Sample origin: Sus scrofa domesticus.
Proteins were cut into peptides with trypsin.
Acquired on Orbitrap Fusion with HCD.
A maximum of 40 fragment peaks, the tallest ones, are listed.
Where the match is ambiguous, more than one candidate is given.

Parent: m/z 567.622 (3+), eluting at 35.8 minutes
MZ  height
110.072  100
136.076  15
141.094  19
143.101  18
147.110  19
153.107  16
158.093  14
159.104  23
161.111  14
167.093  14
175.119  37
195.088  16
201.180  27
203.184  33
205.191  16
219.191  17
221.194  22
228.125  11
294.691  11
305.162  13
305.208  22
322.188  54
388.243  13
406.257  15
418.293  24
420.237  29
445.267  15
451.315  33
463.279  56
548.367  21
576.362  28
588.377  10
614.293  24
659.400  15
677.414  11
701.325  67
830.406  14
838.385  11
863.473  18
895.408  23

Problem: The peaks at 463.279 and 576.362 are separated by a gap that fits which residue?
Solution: The match is leucine or isoleucine (L/I): gap 113.083, residue mass 113.084.

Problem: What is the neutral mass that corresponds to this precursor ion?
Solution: By the relation M = (m/z − 1.00728) × 3, M is 1699.844 Da.

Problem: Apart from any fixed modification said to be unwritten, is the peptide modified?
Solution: Yes. To report: an iTRAQ 8-plex tag on the N-terminus.

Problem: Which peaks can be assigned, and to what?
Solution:
- 110.072: Imm-H
- 136.076: Imm-Y
- 158.093: y1-NH3
- 167.093: internal GH-CO
- 175.119: y1
- 195.088: internal GH
- 305.162: y2-NH3
- 322.188: y2
- 406.257: b1
- 445.267: b2-H2O
- 463.279: b2
- 548.367: a3
- 576.362: b3
- 614.293: y4
- 659.400: b4-H2O
- 677.414: b4
- 701.325: y5
- 838.385: y6
- 863.473: b6
- 895.408: y7

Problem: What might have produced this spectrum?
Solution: [+304.2054]-TGLTEGHSYEFR (prob. 99%)

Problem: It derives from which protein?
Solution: Titin (A0A480SN35), residues 19739 to 19750 (other genes whose proteins hold it: 19).

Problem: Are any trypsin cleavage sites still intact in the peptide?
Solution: None were missed.

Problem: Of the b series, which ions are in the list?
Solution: b1, b2, b3, b4 and b6.

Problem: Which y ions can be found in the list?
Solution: y1, y2, y4, y5, y6 and y7.